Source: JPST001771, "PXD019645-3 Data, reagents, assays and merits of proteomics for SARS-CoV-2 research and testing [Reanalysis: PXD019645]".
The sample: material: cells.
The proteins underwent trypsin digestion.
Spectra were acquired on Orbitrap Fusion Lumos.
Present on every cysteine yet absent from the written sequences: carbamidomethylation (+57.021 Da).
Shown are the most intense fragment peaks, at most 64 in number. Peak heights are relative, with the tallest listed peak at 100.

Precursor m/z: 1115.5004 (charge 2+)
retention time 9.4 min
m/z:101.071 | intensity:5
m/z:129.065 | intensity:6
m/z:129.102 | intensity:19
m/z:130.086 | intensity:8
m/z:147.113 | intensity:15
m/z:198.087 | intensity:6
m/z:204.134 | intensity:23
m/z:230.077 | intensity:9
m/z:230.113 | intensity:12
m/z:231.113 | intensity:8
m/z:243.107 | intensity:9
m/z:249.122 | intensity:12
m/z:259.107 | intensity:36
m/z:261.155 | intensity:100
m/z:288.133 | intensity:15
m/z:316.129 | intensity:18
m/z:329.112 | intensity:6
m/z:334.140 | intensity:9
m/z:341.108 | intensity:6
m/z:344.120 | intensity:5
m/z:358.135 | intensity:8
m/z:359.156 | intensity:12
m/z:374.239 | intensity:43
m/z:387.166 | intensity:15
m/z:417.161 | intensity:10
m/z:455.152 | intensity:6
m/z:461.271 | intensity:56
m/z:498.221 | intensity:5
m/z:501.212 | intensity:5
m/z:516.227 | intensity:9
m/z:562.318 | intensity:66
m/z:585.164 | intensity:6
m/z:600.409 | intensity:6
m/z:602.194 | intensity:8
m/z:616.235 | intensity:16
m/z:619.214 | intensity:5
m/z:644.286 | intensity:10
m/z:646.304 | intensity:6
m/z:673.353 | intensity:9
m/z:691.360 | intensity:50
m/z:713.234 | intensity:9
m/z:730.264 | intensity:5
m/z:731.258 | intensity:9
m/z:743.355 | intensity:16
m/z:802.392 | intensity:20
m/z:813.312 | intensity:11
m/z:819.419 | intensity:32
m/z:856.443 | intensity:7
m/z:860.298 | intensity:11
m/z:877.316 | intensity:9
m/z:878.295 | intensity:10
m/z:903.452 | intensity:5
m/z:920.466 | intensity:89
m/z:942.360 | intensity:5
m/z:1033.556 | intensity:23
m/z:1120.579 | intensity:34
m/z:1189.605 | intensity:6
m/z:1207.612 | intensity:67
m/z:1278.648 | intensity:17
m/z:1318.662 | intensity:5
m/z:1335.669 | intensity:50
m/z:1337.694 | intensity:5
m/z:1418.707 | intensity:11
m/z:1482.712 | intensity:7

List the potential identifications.
- EFGANDNM(+15.99)GASSITQETSLGGK 0.99

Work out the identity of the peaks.
ion	m/z
imm(Q)	101.071
internal GA	129.065
y1-H2O	129.102
y1-NH3	130.086
y1	147.113
y2	204.134
internal ND	230.077
internal TQ	230.113
internal GAN	243.107
a2	249.122
b2-H2O	259.107
y3	261.155
b3-H2O	316.129
b3	334.140
internal NDN	344.120
internal GAND	358.135
internal TQE	359.156
y4	374.239
b4-H2O	387.166
y5	461.271
b5-H2O	501.212
y6	562.318
b6-H2O	616.235
y7-H2O	673.353
y7	691.360
b7-NH3	731.258
y8-NH3	802.392
y8	819.419
b8-H2O	877.316
b8-NH3	878.295
y9	920.466
y10	1033.556
y11	1120.579
y12-H2O	1189.605
y12	1207.612
y13	1278.648
y14	1335.669
y15-CH4SO	1418.707
y15	1482.712

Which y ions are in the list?
y1, y2, y3, y4, y5, y6, y7, y8, y9, y10, y11, y12, y13, y14 and y15.

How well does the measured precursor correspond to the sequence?
Using the theoretical m/z of 1115.5001, one obtains an error of +0.3 ppm.